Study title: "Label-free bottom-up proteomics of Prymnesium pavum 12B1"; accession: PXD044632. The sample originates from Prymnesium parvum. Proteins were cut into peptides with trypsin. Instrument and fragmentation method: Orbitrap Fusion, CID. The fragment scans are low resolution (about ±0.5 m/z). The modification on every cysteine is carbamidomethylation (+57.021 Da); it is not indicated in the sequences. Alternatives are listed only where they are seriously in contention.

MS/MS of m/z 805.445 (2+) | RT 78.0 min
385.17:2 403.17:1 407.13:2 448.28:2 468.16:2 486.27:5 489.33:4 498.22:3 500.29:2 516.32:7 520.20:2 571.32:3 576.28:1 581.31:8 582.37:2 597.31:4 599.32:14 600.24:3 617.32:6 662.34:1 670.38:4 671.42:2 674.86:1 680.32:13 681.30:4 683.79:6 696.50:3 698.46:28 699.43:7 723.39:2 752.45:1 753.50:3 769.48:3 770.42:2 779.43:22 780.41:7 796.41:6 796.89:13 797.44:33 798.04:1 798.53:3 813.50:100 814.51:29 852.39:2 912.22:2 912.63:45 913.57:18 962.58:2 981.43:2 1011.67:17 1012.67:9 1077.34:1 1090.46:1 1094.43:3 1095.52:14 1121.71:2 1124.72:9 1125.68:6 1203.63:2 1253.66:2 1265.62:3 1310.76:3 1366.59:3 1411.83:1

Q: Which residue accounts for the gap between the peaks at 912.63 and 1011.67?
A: A residue mass of 99.07, that of valine (V), matches the observed gap of 99.04.

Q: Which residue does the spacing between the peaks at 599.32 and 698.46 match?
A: The match is valine (V): gap 99.14, residue mass 99.07.

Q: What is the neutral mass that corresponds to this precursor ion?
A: Multiplying (m/z − 1.00728) by 2 gives a neutral mass of 1608.875 Da.

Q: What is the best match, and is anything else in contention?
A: {"TPTGELVVPVQGGSLR": "firm, 99%"}

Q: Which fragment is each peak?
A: b5-H2O (468.16); b5 (486.27); y5 (489.33); a6 (571.32); b6-H2O (581.31); b6-H2O iso1 (582.37); b6 (599.32); b6 iso1 (600.24); y6 (617.32); a7 (670.38); b7-H2O (680.32); b7-H2O iso1 (681.30); b7 (698.46); a8 (769.48); b8-H2O (779.43); b8-H2O iso1 (780.41); b8 (797.44); y8 (813.50); y8 iso1 (814.51); y9 (912.63); y9 iso1 (913.57); y10 (1011.67); y10 iso1 (1012.67); b11 (1121.71); y11 (1124.72); y11 iso1 (1125.68); y13 (1310.76)

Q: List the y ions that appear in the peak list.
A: y5, y6, y8, y9, y10, y11 and y13.

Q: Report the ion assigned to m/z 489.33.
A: m/z 489.33: y5, the last 5 residues (GGSLR), charge 1+.